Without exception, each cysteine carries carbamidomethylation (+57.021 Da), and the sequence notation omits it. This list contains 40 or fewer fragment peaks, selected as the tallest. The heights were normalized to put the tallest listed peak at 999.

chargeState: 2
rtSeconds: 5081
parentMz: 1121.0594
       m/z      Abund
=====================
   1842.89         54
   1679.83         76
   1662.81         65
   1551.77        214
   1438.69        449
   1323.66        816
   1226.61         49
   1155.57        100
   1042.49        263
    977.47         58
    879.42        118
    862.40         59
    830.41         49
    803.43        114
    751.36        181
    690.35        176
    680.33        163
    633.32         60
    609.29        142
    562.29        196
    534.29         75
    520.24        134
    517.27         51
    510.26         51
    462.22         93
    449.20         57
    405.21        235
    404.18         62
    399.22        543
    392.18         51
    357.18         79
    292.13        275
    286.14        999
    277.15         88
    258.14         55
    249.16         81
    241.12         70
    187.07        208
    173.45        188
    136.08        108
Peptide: DAVLYQIDPALYQAAFDEAK, 99%
PTMs: none; Theoretical neutral mass: 2240.1001 Da; Error: +1.8 ppm; Intensity explained: 90%; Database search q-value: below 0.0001; From protein: Multidrug efflux pump, lipoprotein EefB (SMUL_2620, A0AA86ANC6); Residues: 95-114; Protein's organism: Sulfurospirillum multivorans; Stretches of unproven order: D1-A2, D17-K20
Labelled peaks: {"286.14": "b3", "1323.66": "y12", "399.22": "b4", "1438.69": "y13", "292.13": "int(YQ)", "1042.49": "y9", "405.21": "int(LYQ)", "1551.77": "y14", "187.07": "b2", "562.29": "b5", "751.36": "y7", "690.35": "b6", "680.33": "y6", "609.29": "y5", "520.24": "int(YQID)", "879.42": "y8", "803.43": "b7", "136.08": "Imm-Y", "1155.57": "y10", "462.22": "y4", "277.15": "int(LY)", "249.16": "int(LY-CO)", "357.18": "int(QID)", "1679.83": "y15", "534.29": "a5", "1662.81": "y15-NH3", "862.40": "y8-NH3", "258.14": "a3", "1842.89": "y16", "1226.61": "y11"}

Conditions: The study's record names Sulfurospirillum multivorans and Sulfurospirillum cavolei NBRC 109482. Conditions of this sample: material: cells; extract: crude extract, short SDS gel cleanup. Peptides were produced with trypsin as the protease. Instrument used: Orbitrap Fusion. Fragmentation used: HCD.